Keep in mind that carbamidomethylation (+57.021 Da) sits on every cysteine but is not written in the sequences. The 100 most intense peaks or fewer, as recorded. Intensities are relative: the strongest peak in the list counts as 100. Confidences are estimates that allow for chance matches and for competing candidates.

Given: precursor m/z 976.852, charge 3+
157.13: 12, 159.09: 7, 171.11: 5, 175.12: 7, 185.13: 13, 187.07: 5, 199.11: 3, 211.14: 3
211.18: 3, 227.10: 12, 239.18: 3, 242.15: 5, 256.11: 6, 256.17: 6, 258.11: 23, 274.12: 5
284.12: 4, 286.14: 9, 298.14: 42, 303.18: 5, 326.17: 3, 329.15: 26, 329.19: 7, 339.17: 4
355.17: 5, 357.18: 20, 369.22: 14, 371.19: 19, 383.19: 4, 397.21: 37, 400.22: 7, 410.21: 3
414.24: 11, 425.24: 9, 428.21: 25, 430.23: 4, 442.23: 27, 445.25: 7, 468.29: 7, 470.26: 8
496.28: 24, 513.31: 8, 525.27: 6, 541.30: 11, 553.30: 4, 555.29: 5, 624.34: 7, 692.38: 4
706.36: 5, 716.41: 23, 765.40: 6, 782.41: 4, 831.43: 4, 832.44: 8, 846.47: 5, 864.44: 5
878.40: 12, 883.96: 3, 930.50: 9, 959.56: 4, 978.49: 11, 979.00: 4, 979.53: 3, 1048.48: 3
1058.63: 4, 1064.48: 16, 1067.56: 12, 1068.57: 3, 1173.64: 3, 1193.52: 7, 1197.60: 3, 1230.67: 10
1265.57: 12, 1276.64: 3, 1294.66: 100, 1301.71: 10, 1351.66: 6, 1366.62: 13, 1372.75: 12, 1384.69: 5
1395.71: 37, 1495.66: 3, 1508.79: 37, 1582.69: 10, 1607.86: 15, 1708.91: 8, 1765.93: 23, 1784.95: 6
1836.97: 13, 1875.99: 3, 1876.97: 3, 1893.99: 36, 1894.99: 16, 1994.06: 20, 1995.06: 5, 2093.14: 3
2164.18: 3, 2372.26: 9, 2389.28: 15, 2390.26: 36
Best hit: AIADAVPEAVVGAGTVLTPEHVDTAVAAGAR
Reliability: good, 90%
Mods: none
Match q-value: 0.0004
Protein: 2-dehydro-3-deoxy-phosphogluconate aldolase (eda, A0ABY3Z8S6)
Location: 73-103
Protein's organism: Streptomyces rimosus
Order not fixed by the main ion series: A1-I2, P7-E20, T24-V26, G29-A30
Peak labels:
ion	m/z
a2	157.13
y1	175.12
b2	185.13
b3	256.17
y3	303.18
b4	371.19
a5	414.24
b5	442.23
y5	445.25
a6	513.31
b6	541.30
y8	716.41
y9	831.43
y10	930.50
y11	1067.56
y11 isotope	1068.57
y13-NH3	1276.64

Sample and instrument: Biological source: Streptomyces rimosus subsp. rimosus. Sample details: material: cells. Proteolysis was carried out with trypsin. Analysis was carried out on Q Exactive HF. Peaks come from MaxQuant's processed lists, in which most multiply charged fragments are given as 1+.